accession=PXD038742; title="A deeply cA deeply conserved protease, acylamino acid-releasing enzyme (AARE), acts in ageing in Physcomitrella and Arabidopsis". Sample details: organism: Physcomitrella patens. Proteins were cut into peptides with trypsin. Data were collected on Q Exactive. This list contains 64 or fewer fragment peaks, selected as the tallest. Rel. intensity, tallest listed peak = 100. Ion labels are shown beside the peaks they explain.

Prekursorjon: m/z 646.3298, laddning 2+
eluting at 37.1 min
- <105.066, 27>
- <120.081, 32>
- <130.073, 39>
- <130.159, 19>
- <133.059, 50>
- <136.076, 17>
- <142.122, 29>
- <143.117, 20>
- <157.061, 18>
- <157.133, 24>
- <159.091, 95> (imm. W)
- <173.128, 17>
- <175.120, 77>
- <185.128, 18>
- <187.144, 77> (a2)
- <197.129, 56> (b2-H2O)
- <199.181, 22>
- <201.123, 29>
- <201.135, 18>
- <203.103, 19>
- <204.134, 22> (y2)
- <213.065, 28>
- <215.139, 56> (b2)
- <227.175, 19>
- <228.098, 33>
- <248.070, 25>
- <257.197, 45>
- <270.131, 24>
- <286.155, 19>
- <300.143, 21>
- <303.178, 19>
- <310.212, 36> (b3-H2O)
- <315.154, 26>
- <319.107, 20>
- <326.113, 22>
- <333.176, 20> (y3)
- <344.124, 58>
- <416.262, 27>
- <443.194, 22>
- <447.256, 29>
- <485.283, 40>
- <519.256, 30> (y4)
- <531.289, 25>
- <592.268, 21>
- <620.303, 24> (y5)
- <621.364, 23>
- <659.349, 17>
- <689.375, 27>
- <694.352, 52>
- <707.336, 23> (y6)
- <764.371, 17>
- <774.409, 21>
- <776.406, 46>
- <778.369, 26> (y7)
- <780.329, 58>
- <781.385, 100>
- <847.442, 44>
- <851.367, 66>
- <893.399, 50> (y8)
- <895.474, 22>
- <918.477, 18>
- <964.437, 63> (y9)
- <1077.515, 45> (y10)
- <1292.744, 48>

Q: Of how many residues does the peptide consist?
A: 12 amino acid residues.

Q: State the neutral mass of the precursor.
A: 1290.645 Da, which is the difference m/z − 1.00728 multiplied by 2.

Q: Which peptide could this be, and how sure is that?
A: ITLADASTWEGK [0.99]